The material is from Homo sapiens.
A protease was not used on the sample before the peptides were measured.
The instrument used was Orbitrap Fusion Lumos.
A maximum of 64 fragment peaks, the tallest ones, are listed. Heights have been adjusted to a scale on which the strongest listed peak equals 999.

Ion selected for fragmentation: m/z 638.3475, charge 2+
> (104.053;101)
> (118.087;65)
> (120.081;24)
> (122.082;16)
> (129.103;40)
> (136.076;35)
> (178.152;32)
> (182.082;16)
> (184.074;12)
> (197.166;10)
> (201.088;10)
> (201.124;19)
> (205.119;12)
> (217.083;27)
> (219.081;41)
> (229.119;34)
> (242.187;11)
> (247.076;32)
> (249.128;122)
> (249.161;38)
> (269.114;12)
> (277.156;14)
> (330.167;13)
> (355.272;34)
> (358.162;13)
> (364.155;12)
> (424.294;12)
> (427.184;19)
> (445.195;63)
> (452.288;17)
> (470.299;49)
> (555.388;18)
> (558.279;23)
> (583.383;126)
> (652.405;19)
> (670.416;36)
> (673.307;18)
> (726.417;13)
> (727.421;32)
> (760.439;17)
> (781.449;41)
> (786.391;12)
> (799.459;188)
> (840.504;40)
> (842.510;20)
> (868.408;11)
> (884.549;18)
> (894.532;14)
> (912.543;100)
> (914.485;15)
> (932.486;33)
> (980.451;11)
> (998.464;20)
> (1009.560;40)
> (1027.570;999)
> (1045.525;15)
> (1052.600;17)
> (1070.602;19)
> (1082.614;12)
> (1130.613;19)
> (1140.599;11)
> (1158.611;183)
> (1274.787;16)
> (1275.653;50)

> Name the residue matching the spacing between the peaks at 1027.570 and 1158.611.
Delta = 131.041; match: methionine (M) (residue mass 131.040).

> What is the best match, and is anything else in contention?
KLLDISELDMV
Probability: 0.99

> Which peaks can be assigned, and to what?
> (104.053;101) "imm. M"
> (118.087;65) "y1"
> (120.081;24) "unassigned"
> (122.082;16) "unassigned"
> (129.103;40) "unassigned"
> (136.076;35) "unassigned"
> (178.152;32) "unassigned"
> (182.082;16) "unassigned"
> (184.074;12) "unassigned"
> (197.166;10) "unassigned"
> (201.088;10) "unassigned"
> (201.124;19) "int. IS"
> (205.119;12) "unassigned"
> (217.083;27) "int. SE"
> (219.081;41) "int. DM-CO"
> (229.119;34) "int. LD"
> (242.187;11) "b2"
> (247.076;32) "int. DM"
> (249.128;122) "y2"
> (249.161;38) "unassigned"
> (269.114;12) "unassigned"
> (277.156;14) "unassigned"
> (330.167;13) "int. ISE"
> (355.272;34) "b3"
> (358.162;13) "int. ELD"
> (364.155;12) "y3"
> (424.294;12) "unassigned"
> (427.184;19) "unassigned"
> (445.195;63) "int. DISE"
> (452.288;17) "b4-H2O"
> (470.299;49) "b4"
> (555.388;18) "a5"
> (558.279;23) "unassigned"
> (583.383;126) "b5"
> (652.405;19) "b6-H2O"
> (670.416;36) "b6"
> (673.307;18) "unassigned"
> (726.417;13) "unassigned"
> (727.421;32) "unassigned"
> (760.439;17) "unassigned"
> (781.449;41) "b7-H2O"
> (786.391;12) "unassigned"
> (799.459;188) "b7"
> (840.504;40) "unassigned"
> (842.510;20) "unassigned"
> (868.408;11) "unassigned"
> (884.549;18) "a8"
> (894.532;14) "b8-H2O"
> (912.543;100) "b8"
> (914.485;15) "unassigned"
> (932.486;33) "unassigned"
> (980.451;11) "unassigned"
> (998.464;20) "unassigned"
> (1009.560;40) "b9-H2O"
> (1027.570;999) "b9"
> (1045.525;15) "unassigned"
> (1052.600;17) "unassigned"
> (1070.602;19) "unassigned"
> (1082.614;12) "unassigned"
> (1130.613;19) "a10"
> (1140.599;11) "b10-H2O"
> (1158.611;183) "b10"
> (1274.787;16) "unassigned"
> (1275.653;50) "unassigned"

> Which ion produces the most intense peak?
For m/z 1027.570, the assignment is b9: the first 9 residues (KLLDISELD), charge 1+.

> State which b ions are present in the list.
b2, b3, b4, b5, b6, b7, b8, b9 and b10.